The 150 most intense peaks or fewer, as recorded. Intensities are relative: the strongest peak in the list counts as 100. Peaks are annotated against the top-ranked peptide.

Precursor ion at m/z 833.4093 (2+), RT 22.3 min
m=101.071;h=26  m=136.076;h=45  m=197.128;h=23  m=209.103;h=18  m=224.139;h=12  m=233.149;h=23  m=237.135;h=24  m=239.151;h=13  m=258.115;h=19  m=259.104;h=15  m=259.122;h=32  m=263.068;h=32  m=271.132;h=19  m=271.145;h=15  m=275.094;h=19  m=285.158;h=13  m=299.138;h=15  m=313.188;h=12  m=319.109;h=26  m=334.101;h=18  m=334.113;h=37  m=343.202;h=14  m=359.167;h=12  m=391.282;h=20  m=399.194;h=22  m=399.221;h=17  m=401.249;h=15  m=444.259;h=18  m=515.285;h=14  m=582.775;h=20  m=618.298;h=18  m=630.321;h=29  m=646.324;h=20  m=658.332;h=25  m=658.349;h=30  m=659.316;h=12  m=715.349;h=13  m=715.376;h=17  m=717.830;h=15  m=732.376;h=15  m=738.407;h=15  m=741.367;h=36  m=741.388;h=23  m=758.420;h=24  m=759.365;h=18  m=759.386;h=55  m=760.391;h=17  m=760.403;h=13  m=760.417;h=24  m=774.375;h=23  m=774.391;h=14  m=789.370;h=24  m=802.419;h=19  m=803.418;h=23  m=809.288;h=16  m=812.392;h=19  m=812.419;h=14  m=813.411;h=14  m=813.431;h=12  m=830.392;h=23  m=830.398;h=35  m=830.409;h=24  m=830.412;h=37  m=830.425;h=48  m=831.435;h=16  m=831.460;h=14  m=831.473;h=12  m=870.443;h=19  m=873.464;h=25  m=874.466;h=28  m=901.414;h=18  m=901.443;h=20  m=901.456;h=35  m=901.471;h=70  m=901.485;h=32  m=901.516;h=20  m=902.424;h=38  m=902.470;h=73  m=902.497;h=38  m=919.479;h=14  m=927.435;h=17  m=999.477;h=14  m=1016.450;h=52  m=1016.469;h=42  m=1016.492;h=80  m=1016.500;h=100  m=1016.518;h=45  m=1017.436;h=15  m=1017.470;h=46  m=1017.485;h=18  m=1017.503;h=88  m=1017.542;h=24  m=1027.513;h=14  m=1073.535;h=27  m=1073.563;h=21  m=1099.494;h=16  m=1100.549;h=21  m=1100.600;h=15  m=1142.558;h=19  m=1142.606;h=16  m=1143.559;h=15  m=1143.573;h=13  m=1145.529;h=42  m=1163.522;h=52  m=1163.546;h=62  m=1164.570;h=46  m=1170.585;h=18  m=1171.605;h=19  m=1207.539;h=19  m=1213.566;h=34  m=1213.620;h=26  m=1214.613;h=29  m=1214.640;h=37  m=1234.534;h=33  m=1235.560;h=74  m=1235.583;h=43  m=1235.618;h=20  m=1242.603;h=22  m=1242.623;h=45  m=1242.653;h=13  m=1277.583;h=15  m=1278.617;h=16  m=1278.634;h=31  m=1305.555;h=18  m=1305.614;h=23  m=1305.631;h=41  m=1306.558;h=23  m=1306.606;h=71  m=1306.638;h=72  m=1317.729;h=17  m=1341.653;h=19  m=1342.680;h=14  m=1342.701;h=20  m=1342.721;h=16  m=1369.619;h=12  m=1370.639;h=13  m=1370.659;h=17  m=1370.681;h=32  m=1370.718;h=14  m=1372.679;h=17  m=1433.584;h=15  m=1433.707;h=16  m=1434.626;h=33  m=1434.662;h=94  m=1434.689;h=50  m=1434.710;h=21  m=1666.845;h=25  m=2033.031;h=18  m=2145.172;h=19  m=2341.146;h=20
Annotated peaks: y2+ 233.149; b5+ 658.332; b6+ 759.386; b7+ 830.412; b8+ 901.456; b9+ 1016.469; b10+ 1163.522; b11+ 1234.534; b12+ 1305.614; y3-H2O+ 343.202; b6-H2O+ 741.367; b7-H2O+ 812.392; b7-NH3+ 813.411; b9-NH3+ 999.477; b10-H2O+ 1145.529; a7+ 802.419; a8+ 873.464; a12+ 1277.583; immonium Q 101.071; b6+ isotope 760.391; a8+ isotope 874.466
Top hit: DLRSWTAADM[Oxidation]AAQIT
Assignment confidence: highly likely
Other candidates: none
PTMs: oxidation on M10
Mass error: +12.7 ppm
Explained intensity: 15%
Bonds covered: 9 of 14
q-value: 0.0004
Neutral mass: 1664.804 Da
Order not shown by the fragments: D1-W5, I14-T15

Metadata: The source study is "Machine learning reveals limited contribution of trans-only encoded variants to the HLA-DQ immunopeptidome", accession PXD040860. Source species: Homo sapiens. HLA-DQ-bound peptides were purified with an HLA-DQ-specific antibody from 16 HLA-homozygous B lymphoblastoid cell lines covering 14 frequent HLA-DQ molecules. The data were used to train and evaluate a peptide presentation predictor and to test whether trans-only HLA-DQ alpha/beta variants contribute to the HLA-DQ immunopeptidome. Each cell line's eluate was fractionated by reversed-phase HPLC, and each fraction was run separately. Recorded for this sample: run type: fraction series; strain: IHW09060; material: HLA-homozygous B lymphoblastoid cells; medium: RPMI with 15% fetal bovine serum and sodium pyruvate; extract: HLA-DQ-bound peptides (SPVL3 antibody affinity eluate); fraction: RP-HPLC fraction 23. The spectra come from peptides that were not subjected to protease digestion. The instrument used was TripleTOF 5600.